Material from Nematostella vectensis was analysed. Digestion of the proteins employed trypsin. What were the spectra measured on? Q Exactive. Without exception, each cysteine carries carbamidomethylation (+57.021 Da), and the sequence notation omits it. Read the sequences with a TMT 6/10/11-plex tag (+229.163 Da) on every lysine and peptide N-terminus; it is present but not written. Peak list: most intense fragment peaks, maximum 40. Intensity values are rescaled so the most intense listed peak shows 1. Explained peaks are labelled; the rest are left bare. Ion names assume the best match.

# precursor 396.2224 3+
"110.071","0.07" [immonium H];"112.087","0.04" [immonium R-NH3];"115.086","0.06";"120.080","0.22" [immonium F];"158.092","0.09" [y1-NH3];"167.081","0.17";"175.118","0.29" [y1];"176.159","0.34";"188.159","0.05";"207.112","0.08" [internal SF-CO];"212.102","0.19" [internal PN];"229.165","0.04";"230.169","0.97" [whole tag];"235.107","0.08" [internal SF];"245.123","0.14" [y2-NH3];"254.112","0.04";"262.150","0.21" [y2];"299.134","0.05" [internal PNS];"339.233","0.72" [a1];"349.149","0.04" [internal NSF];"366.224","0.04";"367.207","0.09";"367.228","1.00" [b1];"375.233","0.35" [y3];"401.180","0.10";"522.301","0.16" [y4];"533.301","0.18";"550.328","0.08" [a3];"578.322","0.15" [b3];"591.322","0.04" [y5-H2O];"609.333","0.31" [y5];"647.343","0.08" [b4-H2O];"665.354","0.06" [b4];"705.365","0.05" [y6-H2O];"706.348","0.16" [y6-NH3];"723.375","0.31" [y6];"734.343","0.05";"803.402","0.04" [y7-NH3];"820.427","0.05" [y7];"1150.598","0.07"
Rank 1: HPNSFLSR
Est. probability: 99%
Molecular formula: C50[13C]4H84N15[15N]O14 | Calculated mass: 1185.6457 Da | Precursor mass error: -0.3 ppm | Explained intensity: 83% | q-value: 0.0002 | Protein: BTB domain-containing protein (NEMVEDRAFT_v1g167625, A7S880) | Species: Nematostella vectensis | Residues the ladder does not order: none